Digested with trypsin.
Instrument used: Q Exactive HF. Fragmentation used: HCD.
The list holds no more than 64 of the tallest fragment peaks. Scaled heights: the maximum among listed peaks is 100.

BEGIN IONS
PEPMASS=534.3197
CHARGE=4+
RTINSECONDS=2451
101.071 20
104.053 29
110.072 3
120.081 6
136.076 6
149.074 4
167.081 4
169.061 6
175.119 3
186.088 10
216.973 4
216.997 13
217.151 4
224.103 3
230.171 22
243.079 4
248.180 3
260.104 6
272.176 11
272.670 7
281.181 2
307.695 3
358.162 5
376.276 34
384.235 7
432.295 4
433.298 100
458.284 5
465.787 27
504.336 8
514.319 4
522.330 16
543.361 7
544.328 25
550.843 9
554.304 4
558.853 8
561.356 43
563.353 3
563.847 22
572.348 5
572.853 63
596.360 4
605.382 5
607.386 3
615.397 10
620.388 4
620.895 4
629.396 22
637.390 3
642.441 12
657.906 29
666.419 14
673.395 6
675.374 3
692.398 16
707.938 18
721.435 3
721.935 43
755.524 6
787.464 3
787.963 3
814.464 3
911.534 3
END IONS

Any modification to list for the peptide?
Yes, it bears a TMT 6/10/11-plex tag on the N-terminus, a TMT 6/10/11-plex tag on K3 and a TMT 6/10/11-plex tag on K13.

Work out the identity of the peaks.
y1 +K(tmt) at 376.276 | y2 +G at 433.298 | y2++ at 217.151 | y3 +Q at 561.356 | y3++ at 281.181 | y4 +M at 692.398 | b2 +(tmt)-LD at 458.284 | b4++ +K(tmt)D at 465.787 | b5++ +L at 522.330 | b6++ +T at 572.853 | b7++ +I at 629.396 | b8++ +G at 657.906 | b9++ +Q at 721.935 | y3-NH3 at 544.328 | y3-NH3++ at 272.670 | y4-NH3 at 675.374 | b6-H2O++ at 563.847 | b7-H2O++ at 620.388 | int(GQ) at 186.088 | int(QM) at 260.104 | imm Q at 101.071 | imm M at 104.053 | intact tag at 230.171 | b7-H2O++ isotope at 620.895

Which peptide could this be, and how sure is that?
(tmt)-LDK(tmt)DLTIGQMQGK(tmt) [almost certain]

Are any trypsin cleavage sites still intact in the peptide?
The number of missed sites is 1: after K3.

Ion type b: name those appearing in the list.
b2, b4, b5, b6, b7, b8 and b9.

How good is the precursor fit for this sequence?
We calculate m/z 534.3182, so the error is +2.8 ppm.